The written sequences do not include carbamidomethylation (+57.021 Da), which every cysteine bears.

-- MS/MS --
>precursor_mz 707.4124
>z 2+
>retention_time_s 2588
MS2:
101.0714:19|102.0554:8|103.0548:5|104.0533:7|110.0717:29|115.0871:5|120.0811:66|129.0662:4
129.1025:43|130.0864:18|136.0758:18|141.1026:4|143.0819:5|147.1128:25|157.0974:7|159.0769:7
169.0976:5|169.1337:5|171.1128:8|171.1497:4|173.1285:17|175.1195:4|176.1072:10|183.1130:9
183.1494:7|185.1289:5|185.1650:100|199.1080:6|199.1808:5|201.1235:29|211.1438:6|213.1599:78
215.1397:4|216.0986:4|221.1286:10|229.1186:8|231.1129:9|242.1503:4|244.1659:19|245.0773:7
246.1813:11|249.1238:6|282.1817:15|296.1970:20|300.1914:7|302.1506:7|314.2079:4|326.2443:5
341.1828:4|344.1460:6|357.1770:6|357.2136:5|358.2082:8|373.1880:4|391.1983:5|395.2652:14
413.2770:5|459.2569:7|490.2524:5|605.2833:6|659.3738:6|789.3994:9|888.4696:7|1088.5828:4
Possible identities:
#1 LVLSIVALN[Deamidated]DEVK (0.98)
Calculated monoisotopic mass: 1412.8126 Da | Observed mass: 1412.810 Da
Fragment assignments: 185.1650 (a2), 213.1599 (b2), 129.1025 (y1-H2O), 147.1128 (y1), 296.1970 (internal LSI-H2O), 130.0864 (y1-NH3), 282.1817 (internal VLS-H2O), 395.2652 (b4-H2O), 246.1813 (y2), 789.3994 (y7), 102.0554 (imm. E), 300.1914 (internal VLS), 888.4696 (y8), 344.1460 (internal LN[Deamidated]D), 605.2833 (y5), 413.2770 (b4), 326.2443 (b3), 357.2136 (y3-H2O), 490.2524 (y4), 1088.5828 (y10), 314.2079 (internal LSI)

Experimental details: Conditions of this sample: organism: Vibrio anguillarum. Digestion: trypsin. Note that the data were acquired on Q Exactive with HCD fragmentation.